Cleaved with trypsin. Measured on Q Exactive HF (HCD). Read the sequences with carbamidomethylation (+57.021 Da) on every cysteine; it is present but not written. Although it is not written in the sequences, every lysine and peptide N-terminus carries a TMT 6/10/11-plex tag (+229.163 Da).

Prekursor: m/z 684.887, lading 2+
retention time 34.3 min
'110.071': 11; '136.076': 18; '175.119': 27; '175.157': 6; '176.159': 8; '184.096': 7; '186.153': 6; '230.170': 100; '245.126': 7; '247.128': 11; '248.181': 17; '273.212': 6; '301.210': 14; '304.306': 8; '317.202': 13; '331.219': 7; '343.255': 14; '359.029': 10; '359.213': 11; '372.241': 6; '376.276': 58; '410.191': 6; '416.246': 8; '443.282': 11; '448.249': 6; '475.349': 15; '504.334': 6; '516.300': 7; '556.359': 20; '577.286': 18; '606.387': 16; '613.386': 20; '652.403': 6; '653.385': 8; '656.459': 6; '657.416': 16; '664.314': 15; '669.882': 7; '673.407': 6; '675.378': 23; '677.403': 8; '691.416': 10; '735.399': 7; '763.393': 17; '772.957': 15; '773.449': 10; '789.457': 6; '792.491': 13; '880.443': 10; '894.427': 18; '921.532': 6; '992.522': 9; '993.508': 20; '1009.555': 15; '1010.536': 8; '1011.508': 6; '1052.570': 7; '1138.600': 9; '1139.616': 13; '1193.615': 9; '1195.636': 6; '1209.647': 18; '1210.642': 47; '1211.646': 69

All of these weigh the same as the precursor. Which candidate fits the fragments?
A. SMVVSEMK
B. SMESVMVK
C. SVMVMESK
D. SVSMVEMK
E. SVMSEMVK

SMESVMVK, labeled B. Match counts for b and y ions: 6 for A, 13 for B, 4 for C, 4 for D and 8 for E.

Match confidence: firm
Peaks accounted for:
230.170: tag ion
376.276: y1
993.508: b7
577.286: b3
894.427: b6
763.393: b5
606.387: y3
475.349: y2
664.314: b4
317.202: b1
792.491: y5
735.399: a5
1052.570: y7
448.249: b2
921.532: y6